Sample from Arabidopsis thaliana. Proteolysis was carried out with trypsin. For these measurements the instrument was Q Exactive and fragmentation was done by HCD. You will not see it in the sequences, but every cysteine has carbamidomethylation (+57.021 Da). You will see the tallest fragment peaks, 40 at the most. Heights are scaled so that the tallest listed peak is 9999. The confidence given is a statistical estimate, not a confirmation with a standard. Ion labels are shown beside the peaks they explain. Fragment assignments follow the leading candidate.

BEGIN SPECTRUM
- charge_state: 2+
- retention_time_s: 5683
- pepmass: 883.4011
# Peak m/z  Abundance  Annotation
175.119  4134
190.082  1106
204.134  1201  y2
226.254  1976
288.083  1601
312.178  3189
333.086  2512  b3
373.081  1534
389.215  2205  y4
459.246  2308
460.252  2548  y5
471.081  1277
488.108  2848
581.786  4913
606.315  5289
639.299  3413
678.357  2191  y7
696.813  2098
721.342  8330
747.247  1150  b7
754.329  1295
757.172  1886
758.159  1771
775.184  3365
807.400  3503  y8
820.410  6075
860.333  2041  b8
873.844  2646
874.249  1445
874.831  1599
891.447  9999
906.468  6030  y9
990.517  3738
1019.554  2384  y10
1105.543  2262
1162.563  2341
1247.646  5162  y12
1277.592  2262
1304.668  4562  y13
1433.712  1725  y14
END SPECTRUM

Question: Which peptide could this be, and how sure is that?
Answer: DGCEGPMIVEAFAGQGK
Match probability: 99%
Runners-up: none

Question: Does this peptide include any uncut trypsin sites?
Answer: It has none.

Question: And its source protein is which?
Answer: Protein DUF642 L-GALACTONO-1,4-LACTONE-RESPONSIVE GENE 1 (DGR1, Q9SSB7), residues 290 to 306 (not unique: other genes encoding it, 1).

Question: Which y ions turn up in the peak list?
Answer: y2, y4, y5, y7, y8, y9, y10, y12, y13 and y14.